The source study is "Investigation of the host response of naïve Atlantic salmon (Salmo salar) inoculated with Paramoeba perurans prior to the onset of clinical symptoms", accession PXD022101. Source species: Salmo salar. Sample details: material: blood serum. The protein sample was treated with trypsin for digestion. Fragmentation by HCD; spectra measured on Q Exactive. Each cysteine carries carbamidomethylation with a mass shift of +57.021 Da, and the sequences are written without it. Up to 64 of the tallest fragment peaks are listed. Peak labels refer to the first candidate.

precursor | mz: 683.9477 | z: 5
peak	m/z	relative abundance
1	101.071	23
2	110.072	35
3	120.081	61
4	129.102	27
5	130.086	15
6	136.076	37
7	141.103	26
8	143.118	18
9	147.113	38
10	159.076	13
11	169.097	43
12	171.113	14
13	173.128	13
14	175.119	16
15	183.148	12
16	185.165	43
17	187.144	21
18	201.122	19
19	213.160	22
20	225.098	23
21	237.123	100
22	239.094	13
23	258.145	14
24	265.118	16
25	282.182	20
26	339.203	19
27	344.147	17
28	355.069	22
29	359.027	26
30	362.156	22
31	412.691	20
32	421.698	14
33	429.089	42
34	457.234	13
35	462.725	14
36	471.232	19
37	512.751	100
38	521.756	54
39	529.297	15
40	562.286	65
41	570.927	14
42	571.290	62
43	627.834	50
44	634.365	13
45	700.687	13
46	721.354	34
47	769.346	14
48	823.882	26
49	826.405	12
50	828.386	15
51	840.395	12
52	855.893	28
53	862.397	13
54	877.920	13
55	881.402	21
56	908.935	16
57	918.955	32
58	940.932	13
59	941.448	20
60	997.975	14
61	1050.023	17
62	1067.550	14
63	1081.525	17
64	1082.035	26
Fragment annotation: y1 +K 147.113 | y5 529.297 | y15^2+ 855.893 | y20^2+ 1081.525 | b2 +SH 225.098 | b3 +H 362.156 | b8^2+ 421.698 | b9 +V 941.448 | b9^2+ 471.232 | b10^2+ +T 521.756 | b11^2+ +V 571.290 | b12^2+ +L 627.834 | y1-18 129.102 | y1-17 130.086 | y2-18 258.145 | b3-18 344.147 | b8-18^2+ 412.691 | b10-18^2+ 512.751 | b11-18^2+ 562.286 | internal PA-28 141.103 | internal LG-28 143.118 | internal GT 159.076 | internal PA 169.097 | internal LG 171.113 | internal TV-28 173.128 | internal VL-28 185.165 | internal TV 201.122 | internal VL 213.160 | internal LPA 282.182 | internal PALG 339.203 | imm Q 101.071 | imm H 110.072 | imm F 120.081 | y20^2+ 13C 1082.035
Rank 1: SHHPPQGTVTVLPALGLPM(+15.99)TLPSFPEQPVGEK + a potassium ion in place of a proton (+37.956 Da) (site open)
Est. probability: 30%
Competing matches: none
Observed mass: 3414.702 Da